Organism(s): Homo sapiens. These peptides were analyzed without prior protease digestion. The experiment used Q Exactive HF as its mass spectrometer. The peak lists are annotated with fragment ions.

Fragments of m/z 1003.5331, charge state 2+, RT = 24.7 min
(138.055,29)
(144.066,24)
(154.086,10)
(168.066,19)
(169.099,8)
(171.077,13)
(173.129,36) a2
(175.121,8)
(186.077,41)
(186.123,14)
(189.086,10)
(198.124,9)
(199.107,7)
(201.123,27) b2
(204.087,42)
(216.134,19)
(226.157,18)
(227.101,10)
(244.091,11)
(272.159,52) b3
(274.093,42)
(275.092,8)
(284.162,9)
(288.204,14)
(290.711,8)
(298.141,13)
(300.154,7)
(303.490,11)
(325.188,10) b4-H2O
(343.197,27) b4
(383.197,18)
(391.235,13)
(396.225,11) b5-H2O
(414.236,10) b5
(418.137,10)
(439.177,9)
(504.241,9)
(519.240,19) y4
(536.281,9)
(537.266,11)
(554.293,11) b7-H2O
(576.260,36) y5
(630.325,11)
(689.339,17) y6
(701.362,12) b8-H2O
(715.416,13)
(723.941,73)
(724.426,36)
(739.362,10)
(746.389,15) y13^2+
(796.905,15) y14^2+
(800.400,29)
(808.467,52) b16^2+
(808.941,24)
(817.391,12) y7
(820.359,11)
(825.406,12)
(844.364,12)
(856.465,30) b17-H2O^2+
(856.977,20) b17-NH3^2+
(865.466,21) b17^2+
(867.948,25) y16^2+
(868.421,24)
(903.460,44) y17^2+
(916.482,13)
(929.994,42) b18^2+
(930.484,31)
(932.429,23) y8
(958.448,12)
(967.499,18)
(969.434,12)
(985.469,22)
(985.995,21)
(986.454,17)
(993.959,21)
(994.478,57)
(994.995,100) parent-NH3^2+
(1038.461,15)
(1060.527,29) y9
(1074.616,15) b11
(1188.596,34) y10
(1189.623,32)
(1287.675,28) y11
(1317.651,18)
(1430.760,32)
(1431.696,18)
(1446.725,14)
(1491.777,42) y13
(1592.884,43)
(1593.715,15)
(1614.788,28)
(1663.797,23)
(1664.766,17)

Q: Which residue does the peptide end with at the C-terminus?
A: Glutamate (E)

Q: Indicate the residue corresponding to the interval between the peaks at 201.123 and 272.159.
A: The gap is 71.036, which matches alanine (A), residue mass 71.037.

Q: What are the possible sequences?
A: SIAAATGFVKKDQLGKNEE 99%

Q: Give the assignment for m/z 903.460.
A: The annotation at m/z 903.460 is y17^2+, which stands for the last 17 residues (AAATGFVKKDQLGKNEE), charge 2+.

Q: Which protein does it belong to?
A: Alpha-synuclein (SNCA, P37840), residues 87 to 105.